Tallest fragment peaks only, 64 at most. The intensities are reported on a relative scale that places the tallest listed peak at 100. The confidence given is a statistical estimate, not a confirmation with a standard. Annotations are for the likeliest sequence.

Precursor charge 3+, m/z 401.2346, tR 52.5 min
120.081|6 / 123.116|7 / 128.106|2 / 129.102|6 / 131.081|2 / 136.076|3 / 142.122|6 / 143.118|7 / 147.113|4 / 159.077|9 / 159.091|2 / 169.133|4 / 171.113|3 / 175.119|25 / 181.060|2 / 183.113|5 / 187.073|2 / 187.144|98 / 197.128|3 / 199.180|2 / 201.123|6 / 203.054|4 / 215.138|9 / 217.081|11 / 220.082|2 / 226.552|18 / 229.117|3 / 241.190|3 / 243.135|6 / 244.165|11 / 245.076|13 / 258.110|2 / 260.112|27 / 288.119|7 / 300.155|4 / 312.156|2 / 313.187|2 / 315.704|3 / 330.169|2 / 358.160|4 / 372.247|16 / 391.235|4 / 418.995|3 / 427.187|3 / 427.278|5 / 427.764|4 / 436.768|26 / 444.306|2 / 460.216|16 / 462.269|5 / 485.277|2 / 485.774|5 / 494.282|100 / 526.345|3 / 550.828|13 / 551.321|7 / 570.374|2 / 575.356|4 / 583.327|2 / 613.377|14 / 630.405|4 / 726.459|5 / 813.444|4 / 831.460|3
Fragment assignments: y1 175.119; y3 444.306; y5 630.405; y5^2 315.704; y6^2 372.247; y7^2 436.768; y8^2 494.282; y9^2 550.828; b2 215.138; b3 330.169; y3-NH3 427.278; y4-NH3 526.345; y5-NH3 613.377; y6-NH3 726.459; y7-H2O^2 427.764; y8-H2O^2 485.277; y8-NH3^2 485.774; b2-H2O 197.128; b3-H2O 312.156; a2 187.144; LS-H2O internal 183.113; LS internal 201.123; DE-CO internal 217.081; ID internal 229.117; EL internal 243.135; DE internal 245.076; IDE internal 358.160
Top candidate: TIDELSVLRR
How sure: 99%
Modified residues: none | Formula: C51H92N16O17 | Error: -0.6 ppm | Explained intensity: 66% | Cleavages seen: 7 of 9 | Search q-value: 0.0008 | Source protein: 4Fe-4S dicluster domain-containing protein (CBS1_09600, A0ABX5QU33) | Location: 528-537 | Organism: Fervidobacterium changbaicum | Observed mass: 1200.682 Da | Peptide ends: one end was not made by the enzyme | Residues the ladder does not order: S6-V7, L8-R9

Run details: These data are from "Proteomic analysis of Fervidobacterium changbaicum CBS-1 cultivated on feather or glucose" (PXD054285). The sample originates from Fervidobacterium changbaicum. Sample details: strain: CBS-1; genome: CP026721. Proteolysis was carried out with trypsin. Instrument for these spectra: Orbitrap Exploris 480.